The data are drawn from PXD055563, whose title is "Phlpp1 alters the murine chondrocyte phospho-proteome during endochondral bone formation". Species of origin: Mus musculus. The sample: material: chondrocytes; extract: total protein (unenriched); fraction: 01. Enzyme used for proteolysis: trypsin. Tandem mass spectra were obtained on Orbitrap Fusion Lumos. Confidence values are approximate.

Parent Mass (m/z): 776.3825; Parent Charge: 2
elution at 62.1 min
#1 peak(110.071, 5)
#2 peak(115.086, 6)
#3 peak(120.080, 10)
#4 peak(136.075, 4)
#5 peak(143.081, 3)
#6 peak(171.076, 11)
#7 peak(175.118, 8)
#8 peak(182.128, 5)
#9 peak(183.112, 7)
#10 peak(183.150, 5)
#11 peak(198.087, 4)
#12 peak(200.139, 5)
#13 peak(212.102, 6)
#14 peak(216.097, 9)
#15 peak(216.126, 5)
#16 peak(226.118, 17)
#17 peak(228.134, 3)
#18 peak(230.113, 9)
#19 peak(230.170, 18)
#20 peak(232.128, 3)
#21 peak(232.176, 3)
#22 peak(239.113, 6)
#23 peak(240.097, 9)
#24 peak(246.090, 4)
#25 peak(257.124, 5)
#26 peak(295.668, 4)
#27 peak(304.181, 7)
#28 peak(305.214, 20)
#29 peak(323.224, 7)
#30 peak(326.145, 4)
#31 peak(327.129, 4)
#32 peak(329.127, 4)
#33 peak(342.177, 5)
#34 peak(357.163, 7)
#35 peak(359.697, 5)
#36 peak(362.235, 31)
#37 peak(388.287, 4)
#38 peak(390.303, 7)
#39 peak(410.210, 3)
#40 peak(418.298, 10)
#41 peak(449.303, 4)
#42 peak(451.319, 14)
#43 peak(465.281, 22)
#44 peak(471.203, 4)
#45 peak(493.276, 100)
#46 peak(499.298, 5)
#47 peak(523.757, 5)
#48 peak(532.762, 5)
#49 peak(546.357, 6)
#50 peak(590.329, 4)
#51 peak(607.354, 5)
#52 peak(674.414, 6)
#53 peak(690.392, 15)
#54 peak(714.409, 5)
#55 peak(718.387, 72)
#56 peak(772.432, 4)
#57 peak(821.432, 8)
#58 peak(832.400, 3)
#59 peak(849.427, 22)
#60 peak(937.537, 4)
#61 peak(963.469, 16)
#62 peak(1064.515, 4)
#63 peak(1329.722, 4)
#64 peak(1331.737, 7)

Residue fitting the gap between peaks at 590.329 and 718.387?
The gap comes to 128.058. The residue that fits is glutamine (Q), residue mass 128.059.

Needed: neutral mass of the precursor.
Applying (m/z − 1.00728) × 2 yields 1550.750 Da.

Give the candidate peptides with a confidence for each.
  [TMTpro]-GMPQMNTQQVN | 99%

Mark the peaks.
198.087 int. NT-H2O, 200.139 int. QV-CO, 212.102 int. TQ-H2O, 216.097 int. NT, 226.118 int. PQ, 228.134 int. QV, 230.113 int. TQ, 232.128 y2, 246.090 int. MN, 257.124 int. QQ, 305.214 tag ion, 342.177 y3-H2O, 362.235 b1, 465.281 a2, 471.203 int. PQMN, 493.276 b2, 590.329 b3, 690.392 a4, 718.387 b4, 821.432 a5, 832.400 b5-NH3, 849.427 b5, 963.469 b6, 1064.515 b7

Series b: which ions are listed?
b1, b2, b3, b4, b5, b6 and b7.

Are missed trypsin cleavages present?
The peptide contains none.

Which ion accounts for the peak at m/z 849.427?
The signal at m/z 849.427 is annotated b5: the first 5 residues (GMPQM), charge 1+.

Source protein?
Caprin-1 (Caprin1, Q60865), residues 697 to 707.